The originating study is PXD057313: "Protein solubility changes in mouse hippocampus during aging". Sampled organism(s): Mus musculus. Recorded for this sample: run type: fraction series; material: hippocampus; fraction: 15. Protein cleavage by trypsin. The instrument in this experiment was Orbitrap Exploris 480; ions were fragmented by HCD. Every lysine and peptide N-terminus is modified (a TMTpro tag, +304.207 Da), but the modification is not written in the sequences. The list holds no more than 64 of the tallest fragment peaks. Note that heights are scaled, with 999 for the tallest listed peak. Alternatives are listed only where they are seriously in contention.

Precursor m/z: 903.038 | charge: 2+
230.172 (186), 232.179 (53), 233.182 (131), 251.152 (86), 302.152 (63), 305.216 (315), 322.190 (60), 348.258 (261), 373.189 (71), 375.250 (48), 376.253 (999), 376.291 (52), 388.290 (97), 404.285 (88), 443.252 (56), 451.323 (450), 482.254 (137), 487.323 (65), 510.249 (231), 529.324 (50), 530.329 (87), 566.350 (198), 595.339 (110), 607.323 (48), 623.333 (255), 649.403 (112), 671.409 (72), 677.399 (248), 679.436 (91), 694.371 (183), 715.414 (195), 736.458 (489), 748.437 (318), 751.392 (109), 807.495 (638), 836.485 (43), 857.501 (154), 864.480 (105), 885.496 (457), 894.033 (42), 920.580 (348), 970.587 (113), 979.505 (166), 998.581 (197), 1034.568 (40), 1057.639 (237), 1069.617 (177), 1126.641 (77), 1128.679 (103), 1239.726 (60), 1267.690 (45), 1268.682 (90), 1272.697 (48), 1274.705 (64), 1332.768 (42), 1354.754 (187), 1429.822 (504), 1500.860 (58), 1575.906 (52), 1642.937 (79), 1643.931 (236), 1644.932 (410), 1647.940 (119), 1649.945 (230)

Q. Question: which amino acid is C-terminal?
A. Residue: lysine (K).

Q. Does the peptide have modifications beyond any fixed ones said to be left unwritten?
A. Negative.

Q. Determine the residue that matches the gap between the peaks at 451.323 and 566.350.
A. The gap comes to 115.027. The residue that fits is aspartate (D), residue mass 115.027.

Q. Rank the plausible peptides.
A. APGFAHLAGLDK, probability 99%

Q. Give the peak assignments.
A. {"376.253": "b(1)", "807.495": "y(5)", "1429.822": "y(11)", "736.458": "y(4)", "885.496": "b(6)", "451.323": "y(1)", "920.580": "y(6)", "748.437": "b(5)", "305.216": "intact tag", "348.258": "a(1)", "623.333": "int. PGFAHL", "677.399": "b(4)", "1057.639": "y(7)", "510.249": "int. PGFAH", "566.350": "y(2)", "998.581": "b(7)", "715.414": "y(11)++", "1354.754": "b(11)", "1069.617": "b(8)", "857.501": "a(6)", "970.587": "a(7)", "649.403": "a(4)", "1128.679": "y(8)", "679.436": "y(3)", "530.329": "b(3)", "251.152": "int. HL", "1126.641": "b(9)", "373.189": "int. PGFA", "302.152": "int. PGF", "1239.726": "b(10)", "322.190": "int. AHL", "443.252": "b(6)++", "529.324": "y(7)++", "1332.768": "y(10)", "894.033": "prec-H2O++"}

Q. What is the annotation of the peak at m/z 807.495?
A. m/z 807.495 is identified as y(5), representing the last 5 residues (AGLDK), charge 1+.

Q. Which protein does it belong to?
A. NADH dehydrogenase [ubiquinone] iron-sulfur protein 2, mitochondrial (Ndufs2, Q91WD5), residues 426 to 437.

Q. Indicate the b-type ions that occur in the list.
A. b1, b3, b4, b5, b6, b7, b8, b9, b10 and b11.

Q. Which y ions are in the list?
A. y1, y2, y3, y4, y5, y6, y7, y8, y10 and y11.